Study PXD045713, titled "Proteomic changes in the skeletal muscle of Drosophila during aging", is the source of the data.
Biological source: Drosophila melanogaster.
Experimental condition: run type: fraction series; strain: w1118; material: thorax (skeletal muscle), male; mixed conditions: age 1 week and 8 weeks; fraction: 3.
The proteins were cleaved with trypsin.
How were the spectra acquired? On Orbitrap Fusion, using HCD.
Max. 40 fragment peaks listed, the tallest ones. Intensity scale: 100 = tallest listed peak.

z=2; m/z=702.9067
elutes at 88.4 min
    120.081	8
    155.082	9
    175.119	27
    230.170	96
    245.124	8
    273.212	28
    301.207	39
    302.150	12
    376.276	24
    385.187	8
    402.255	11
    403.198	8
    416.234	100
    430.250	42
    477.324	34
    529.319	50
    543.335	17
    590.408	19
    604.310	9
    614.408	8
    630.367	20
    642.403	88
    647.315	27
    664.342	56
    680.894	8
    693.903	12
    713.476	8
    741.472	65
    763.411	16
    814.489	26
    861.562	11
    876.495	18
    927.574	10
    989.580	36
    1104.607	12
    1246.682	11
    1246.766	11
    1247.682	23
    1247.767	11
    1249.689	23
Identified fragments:
- 120.081: F immonium
- 155.082: int PG
- 175.119: y_1
- 230.170: cleaved tag
- 245.124: y_2-NH3
- 273.212: a_1
- 301.207: b_1
- 302.150: int PGF
- 403.198: int PGFT
- 416.234: b_2
- 529.319: b_3
- 614.408: a_4
- 642.403: b_4
- 647.315: y_6-NH3
- 664.342: y_6
- 693.903: precursor-H2O^2
- 713.476: a_5
- 741.472: b_5
- 763.411: y_7
- 876.495: y_8
- 989.580: y_9
- 1104.607: y_10
Potential peptides:
1. [+229.1629]-ADILVPGFTSR | 99%
Modifications: a TMT 6/10/11-plex tag on the N-terminus
Chemical formula: C61[13C]4H106N15[15N]O18
Monoisotopic mass: 1403.7976 Da
Matched intensity: 70%
Cleavages seen: 6 of 10
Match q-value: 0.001
Source protein: Protein stoned-B (stnB, Q24212)
Protein positions: 1043-1053
Protein's organism: Drosophila melanogaster